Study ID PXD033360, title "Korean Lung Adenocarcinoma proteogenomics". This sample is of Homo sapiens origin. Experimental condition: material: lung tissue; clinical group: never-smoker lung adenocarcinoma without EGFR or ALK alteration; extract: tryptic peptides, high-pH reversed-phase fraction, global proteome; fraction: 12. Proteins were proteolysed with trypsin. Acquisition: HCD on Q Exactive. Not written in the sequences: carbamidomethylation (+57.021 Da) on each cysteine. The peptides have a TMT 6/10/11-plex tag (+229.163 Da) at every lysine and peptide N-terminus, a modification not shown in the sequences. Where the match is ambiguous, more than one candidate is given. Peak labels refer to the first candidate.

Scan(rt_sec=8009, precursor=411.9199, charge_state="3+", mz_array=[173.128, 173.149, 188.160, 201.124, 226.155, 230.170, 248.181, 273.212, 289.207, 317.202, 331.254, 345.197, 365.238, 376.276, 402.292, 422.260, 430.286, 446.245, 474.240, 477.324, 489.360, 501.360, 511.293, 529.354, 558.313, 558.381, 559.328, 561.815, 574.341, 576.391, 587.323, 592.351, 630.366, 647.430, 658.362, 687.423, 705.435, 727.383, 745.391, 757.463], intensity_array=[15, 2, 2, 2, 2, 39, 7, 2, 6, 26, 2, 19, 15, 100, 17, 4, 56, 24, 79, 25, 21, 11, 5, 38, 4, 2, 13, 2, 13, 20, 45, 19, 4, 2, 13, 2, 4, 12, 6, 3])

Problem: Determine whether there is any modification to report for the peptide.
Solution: Nope.

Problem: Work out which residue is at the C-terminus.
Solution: It is lysine (K).

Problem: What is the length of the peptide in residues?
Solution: Residues: 7.

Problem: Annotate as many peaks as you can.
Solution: y(1) = 376.276, y(2) = 489.360, y(3) = 576.391, y(4) = 647.430, b(1) = 345.197, b(2) = 474.240, b(3) = 587.323, b(4) = 658.362, b(5) = 745.391, y(3)-H2O = 558.381, b(5)-H2O = 727.383, a(1) = 317.202, a(2) = 446.245, a(3) = 559.328, a(4) = 630.366, internal-SL-CO = 173.128, internal-SL = 201.124, whole tag = 230.170

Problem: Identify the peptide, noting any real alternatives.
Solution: DELASLK - 0.99